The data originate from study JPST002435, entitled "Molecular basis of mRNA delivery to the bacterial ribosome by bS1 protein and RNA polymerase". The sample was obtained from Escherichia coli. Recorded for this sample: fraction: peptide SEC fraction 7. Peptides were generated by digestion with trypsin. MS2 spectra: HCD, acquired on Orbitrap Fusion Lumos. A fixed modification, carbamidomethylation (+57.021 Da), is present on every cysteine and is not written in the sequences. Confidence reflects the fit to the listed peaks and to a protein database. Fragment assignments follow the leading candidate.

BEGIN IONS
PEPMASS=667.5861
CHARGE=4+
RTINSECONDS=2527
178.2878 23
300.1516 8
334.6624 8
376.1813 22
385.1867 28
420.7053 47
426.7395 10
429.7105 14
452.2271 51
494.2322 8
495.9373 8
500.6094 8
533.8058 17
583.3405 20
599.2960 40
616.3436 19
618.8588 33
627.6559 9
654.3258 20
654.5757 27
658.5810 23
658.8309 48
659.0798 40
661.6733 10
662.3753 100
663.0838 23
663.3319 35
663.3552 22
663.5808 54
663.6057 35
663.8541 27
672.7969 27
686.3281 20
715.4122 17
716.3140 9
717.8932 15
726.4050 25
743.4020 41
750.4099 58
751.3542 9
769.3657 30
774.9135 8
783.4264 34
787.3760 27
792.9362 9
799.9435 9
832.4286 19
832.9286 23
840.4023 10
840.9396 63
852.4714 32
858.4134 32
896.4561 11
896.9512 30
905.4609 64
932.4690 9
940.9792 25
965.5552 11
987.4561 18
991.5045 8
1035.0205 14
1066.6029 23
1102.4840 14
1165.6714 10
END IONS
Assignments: 616.3436 is y5, 715.4122 is y6 +V, 852.4714 is y7 +H, 426.7395 is y7²⁺, 965.5552 is y8 +I, 1066.6029 is y9 +T, 533.8058 is y9²⁺, 1165.6714 is y10 +V, 583.3405 is y10²⁺, 618.8588 is y11²⁺ +A, 662.3753 is y12²⁺ +S, 726.4050 is y13²⁺ +Q, 783.4264 is y14²⁺ +N, 840.9396 is y15²⁺ +D, 905.4609 is y16²⁺ +E, 940.9792 is y17²⁺ +A, 627.6559 is y17³⁺, 991.5045 is y18²⁺ +T, 1035.0205 is y19²⁺ +S, 452.2271 is b4, 599.2960 is b5 +F, 300.1516 is b5²⁺, 686.3281 is b6 +S, 787.3760 is b7 +T, 858.4134 is b8 +A, 429.7105 is b8²⁺, 987.4561 is b9 +E, 494.2322 is b9²⁺, 1102.4840 is b10 +D, 672.7969 is b12²⁺ +NQ, 716.3140 is b13²⁺ +S, 717.8932 is y13-NH3²⁺, 774.9135 is y14-NH3²⁺, 832.4286 is y15-NH3²⁺, 896.4561 is y16-H2O²⁺, 896.9512 is y16-NH3²⁺, 932.4690 is y17-NH3²⁺, 334.6624 is b6-H2O²⁺, 769.3657 is b7-H2O, 385.1867 is b7-H2O²⁺, 840.4023 is b8-H2O, 420.7053 is b8-H2O²⁺, 663.0838 is precursor-H2O⁴⁺, 663.3319 is precursor-NH3⁴⁺, 663.5808 is precursor-NH3⁴⁺ M+1, 832.9286 is y15-NH3²⁺ M+1
First choice: HSQVFSTAEDNQSAVTIHVLQGE[Methyl]R 0.80 or something else 0.20
Precursor neutral mass: 2666.315 Da